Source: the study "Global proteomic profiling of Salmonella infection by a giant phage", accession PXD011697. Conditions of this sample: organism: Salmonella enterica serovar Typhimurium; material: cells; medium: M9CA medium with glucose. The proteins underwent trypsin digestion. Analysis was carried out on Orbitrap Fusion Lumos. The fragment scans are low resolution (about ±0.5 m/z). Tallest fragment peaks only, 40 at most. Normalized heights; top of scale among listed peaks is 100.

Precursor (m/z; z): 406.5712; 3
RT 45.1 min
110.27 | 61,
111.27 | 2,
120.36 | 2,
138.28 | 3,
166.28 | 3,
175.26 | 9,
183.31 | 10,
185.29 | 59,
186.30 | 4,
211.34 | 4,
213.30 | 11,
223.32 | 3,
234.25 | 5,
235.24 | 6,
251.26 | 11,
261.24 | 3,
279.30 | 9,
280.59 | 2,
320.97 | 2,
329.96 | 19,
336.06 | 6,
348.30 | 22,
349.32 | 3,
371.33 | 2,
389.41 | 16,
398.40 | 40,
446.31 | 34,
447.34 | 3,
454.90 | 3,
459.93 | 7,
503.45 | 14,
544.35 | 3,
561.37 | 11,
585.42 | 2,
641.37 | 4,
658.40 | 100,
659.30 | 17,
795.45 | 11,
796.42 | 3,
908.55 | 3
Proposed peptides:
1. VIPLHPDGTLR (near certain)
Modifications: none | Molecular formula: C55H92N16O15 | Precursor mass error: -0.8 ppm | Matched intensity: 79% | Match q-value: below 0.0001 | Measured neutral mass: 1216.692 Da
Peaks accounted for:
110.27 | 61 (imm. H),
111.27 | 2 (?),
120.36 | 2 (?),
138.28 | 3 (?),
166.28 | 3 (?),
175.26 | 9 (y1),
183.31 | 10 (?),
185.29 | 59 (a2),
186.30 | 4 (?),
211.34 | 4 (?),
213.30 | 11 (b2),
223.32 | 3 (?),
234.25 | 5 (?),
235.24 | 6 (?),
251.26 | 11 (?),
261.24 | 3 (?),
279.30 | 9 (?),
280.59 | 2 (?),
320.97 | 2 (?),
329.96 | 19 (y6(2+)),
336.06 | 6 (?),
348.30 | 22 (?),
349.32 | 3 (?),
371.33 | 2 (y3-H2O),
389.41 | 16 (y3),
398.40 | 40 (y7(2+)),
446.31 | 34 (y4),
447.34 | 3 (y4+i),
454.90 | 3 (y8(2+)),
459.93 | 7 (?),
503.45 | 14 (y9(2+)),
544.35 | 3 (y5-NH3),
561.37 | 11 (y5),
585.42 | 2 (?),
641.37 | 4 (y6-NH3),
658.40 | 100 (y6),
659.30 | 17 (y6+i),
795.45 | 11 (y7),
796.42 | 3 (y7+i),
908.55 | 3 (y8)